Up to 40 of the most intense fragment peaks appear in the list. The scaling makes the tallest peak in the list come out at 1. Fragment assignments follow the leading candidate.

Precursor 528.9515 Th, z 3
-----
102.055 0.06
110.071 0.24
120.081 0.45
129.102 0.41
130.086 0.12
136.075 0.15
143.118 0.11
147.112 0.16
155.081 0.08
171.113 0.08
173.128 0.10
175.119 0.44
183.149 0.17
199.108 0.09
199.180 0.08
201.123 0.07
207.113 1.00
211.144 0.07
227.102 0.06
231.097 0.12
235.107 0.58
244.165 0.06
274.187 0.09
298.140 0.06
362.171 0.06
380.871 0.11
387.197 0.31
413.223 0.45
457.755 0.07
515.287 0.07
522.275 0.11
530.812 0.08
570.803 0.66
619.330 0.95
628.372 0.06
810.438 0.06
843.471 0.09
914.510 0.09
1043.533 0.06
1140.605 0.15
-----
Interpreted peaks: 175.12 [y1+ +R]; 387.20 [y3+ +PD]; 515.29 [y4+ +K]; 628.37 [y5+ +L]; 843.47 [y7+ +SQ]; 914.51 [y8+ +A]; 457.76 [y8++]; 1043.53 [y9+ +E]; 522.28 [y9++]; 1140.61 [y10+ +P]; 570.80 [y10++]; 619.33 [y11++ +P]; 413.22 [y11+++]; 235.11 [b2+ +SF]; 207.11 [a2+]; 183.15 [internal LP-CO]; 199.11 [internal PE-CO]; 211.14 [internal LP]; 227.10 [internal PE]; 298.14 [internal PEA]; 102.06 [immonium E]; 120.08 [immonium F]
Possible identities:
  SFLPPEASQLKPDR (confidence 0.99)
Mods: none
Calculated mass: 1583.8308 Da
Error: +1.2 ppm
Share of listed intensity explained: 74%
From protein: Heterogeneous nuclear ribonucleoprotein U-like protein 1 (HNRNPUL1, Q9BUJ2)
Residues: 152-165
Taxon: Homo sapiens
Stretches of unproven order: S1-F2, S8-Q9, P12-D13

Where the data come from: Taxonomy: Homo sapiens. Experimental condition: strain: primary erythroid progenitor (CFU-E) cells; material: whole cell lysate; clinical group: healthy donor; treatment: unstimulated, growth factor deprived; method: label-free LC-MS/MS, Q Exactive. The spectra were recorded with HCD fragmentation.